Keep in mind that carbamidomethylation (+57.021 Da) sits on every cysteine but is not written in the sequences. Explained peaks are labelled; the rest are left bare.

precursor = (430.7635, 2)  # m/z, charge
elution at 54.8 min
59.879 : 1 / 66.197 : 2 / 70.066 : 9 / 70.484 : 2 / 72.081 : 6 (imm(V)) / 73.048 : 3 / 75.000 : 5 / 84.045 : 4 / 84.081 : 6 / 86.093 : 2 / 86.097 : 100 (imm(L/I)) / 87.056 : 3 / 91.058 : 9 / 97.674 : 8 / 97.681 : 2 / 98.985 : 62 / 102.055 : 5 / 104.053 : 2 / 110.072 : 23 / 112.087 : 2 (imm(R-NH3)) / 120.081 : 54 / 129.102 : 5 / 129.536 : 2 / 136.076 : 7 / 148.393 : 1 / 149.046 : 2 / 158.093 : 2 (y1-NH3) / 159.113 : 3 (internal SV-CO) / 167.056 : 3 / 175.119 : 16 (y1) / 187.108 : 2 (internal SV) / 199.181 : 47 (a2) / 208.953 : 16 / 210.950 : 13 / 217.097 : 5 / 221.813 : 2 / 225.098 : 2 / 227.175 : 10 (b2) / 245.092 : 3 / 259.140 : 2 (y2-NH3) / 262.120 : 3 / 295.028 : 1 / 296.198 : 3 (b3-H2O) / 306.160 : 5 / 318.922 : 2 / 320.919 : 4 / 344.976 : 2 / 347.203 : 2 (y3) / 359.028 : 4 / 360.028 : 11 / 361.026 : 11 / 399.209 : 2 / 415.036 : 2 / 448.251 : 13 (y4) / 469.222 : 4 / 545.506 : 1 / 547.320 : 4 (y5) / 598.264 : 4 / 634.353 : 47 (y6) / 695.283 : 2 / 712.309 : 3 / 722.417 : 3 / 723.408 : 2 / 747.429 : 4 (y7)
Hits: {"LLSVTATR": 0.99}
Modifications: none
Molecular formula: C37H69N11O12
Precursor error: -0.3 ppm
Intensity explained: 44%
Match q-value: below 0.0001
Organism: Leishmania tarentolae
Order not fixed by the main ion series: A6-T7

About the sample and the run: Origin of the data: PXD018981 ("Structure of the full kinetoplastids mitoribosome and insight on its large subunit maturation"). Species in the dataset: Leishmania tarentolae and Trypanosoma cruzi cruzi. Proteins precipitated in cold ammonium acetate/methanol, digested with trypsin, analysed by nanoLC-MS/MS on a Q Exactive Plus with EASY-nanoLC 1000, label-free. Proteolysis: trypsin. The technique used to fragment the peptides was HCD.